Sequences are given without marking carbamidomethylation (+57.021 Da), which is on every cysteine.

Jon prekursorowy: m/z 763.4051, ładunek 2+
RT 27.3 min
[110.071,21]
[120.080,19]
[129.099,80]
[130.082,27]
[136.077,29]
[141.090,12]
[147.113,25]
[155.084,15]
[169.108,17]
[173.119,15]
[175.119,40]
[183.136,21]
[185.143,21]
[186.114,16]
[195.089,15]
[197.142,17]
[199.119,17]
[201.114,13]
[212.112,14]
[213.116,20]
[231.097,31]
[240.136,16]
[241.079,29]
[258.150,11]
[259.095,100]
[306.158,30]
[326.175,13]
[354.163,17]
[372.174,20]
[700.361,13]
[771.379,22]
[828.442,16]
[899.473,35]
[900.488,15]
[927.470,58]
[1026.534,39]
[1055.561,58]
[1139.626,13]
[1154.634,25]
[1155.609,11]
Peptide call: no reliable match
Neutral mass: 1524.796 Da

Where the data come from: Sample: Mus musculus. Cleavage enzyme: trypsin. Instrument | LTQ Orbitrap Velos.